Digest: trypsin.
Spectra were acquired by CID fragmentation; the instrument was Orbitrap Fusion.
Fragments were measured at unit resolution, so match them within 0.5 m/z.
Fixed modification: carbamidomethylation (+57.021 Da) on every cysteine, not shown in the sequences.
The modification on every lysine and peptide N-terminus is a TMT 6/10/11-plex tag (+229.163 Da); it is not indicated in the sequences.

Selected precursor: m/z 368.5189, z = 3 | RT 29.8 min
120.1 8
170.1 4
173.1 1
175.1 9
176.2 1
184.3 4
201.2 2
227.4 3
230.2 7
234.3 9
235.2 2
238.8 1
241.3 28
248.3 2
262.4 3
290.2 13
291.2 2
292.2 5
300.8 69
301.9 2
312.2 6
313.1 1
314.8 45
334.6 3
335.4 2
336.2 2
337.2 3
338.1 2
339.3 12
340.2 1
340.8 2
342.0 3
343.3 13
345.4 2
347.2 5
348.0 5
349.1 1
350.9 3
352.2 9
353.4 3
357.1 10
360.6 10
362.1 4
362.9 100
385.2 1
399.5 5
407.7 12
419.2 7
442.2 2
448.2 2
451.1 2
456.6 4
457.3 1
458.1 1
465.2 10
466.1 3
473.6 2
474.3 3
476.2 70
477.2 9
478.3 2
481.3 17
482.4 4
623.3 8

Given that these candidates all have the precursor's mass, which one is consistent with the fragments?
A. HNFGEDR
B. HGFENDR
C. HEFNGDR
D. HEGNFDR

Answer: A
Looking at matched b and y ions, we get 14 for A, 7 for B, 7 for C and 7 for D.

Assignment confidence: secure, 99%
Identified fragments:
175.1,y1
290.2,y2
419.2,y3
476.2,y4
623.3,y5
312.2,y5 2+
184.3,b1 2+
481.3,b2
241.3,b2 2+
314.8,b3 2+
343.3,b4 2+
407.7,b5 2+
465.2,b6 2+
339.3,a1
362.9,prec-H2O 3+
120.1,immonium F
477.2,y4 iso1
482.4,b2 iso1